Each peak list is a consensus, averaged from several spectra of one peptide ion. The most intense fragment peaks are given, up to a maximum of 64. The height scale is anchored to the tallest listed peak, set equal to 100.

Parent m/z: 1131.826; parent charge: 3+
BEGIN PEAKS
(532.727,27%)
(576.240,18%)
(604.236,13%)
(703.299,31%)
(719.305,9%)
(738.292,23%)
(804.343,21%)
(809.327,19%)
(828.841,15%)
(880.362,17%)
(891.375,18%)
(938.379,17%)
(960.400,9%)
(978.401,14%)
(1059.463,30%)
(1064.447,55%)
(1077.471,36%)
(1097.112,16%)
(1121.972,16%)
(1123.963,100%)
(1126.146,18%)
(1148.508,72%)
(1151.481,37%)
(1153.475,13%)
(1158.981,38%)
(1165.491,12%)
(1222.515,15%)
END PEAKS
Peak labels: 738.29 -> y6, 809.33 -> y7, 880.36 -> y8, 1064.45 -> y10, 532.73 -> y10 2+, 1151.48 -> y11, 576.24 -> y11 2+, 1222.52 -> y12, 719.31 -> y15 2+, 938.38 -> y19 2+, 1158.98 -> y23 2+, 604.24 -> b6, 703.30 -> b7, 804.34 -> b8, 891.38 -> b9, 978.40 -> b10, 1077.47 -> b11, 1148.51 -> b12, 960.40 -> b10-H2O, 1059.46 -> b11-H2O
Best match: AVSC(+57.02)GEVTSSVAPC(+57.02)LGYAM(+15.99)GSAASPSAAC(+57.02)C(+57.02)SGVR 0.90
PTMs: carbamidomethylation on C4, carbamidomethylation on C14, oxidation on M19, carbamidomethylation on C29 and carbamidomethylation on C30
Intensity explained: 73%
Order not shown by the fragments: A1-E6, P13-L15, G16-M19, G20-A22, P25-S26, C29-R34

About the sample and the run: Sample from Zea mays. The method of fragmentation was CID.